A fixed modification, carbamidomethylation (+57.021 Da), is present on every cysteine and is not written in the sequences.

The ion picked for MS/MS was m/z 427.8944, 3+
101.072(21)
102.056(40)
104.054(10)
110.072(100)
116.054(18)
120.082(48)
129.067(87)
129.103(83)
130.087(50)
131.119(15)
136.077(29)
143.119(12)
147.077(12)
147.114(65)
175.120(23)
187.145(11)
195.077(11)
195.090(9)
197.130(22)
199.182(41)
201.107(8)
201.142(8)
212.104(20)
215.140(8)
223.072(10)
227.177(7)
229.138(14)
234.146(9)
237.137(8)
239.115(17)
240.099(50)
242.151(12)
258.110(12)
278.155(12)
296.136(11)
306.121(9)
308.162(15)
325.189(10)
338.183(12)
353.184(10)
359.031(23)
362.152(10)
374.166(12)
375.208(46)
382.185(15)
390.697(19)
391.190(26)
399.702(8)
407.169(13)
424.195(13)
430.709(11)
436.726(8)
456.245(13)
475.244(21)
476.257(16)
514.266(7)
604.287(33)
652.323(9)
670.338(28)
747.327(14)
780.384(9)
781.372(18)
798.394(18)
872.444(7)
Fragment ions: 101.072 -> imm(Q), 102.056 -> a1, 104.054 -> imm(M), 110.072 -> imm(H), 129.103 -> y1-H2O, 130.087 -> y1-NH3, 147.114 -> y1, 195.090 -> int(GH), 199.182 -> int(II-CO), 227.177 -> int(II), 239.115 -> int(HT), 240.099 -> b2-H2O, 242.151 -> int(QI), 258.110 -> b2, 278.155 -> y2, 296.136 -> int(GHT), 353.184 -> b3-H2O, 375.208 -> y3, 390.697 -> y7-H2O++, 391.190 -> y7-NH3++, 399.702 -> y7++, 424.195 -> int(QGHT), 456.245 -> y8++, 476.257 -> y4, 670.338 -> y6, 780.384 -> y7-H2O, 781.372 -> y7-NH3, 798.394 -> y7
Hits: {"EQIIQGHTPMK": "almost certain, 99%"}
Modifications: none; Calculated mass: 1280.6547 Da; Share of listed intensity explained: 56%; Backbone bonds with an ion: 8 of 10; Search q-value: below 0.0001; From protein: Phosphatidyl synthase (SRG1, A0A1D8PNE5); Residues: 179-189; Species: Candida albicans

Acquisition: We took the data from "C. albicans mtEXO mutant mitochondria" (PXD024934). Sample origin: Candida albicans. Sample details: material: isolated mitochondria; extract: FASP trypsin digest. Proteolysis: trypsin. Precursors were fragmented using HCD; instrument: LTQ Orbitrap Elite.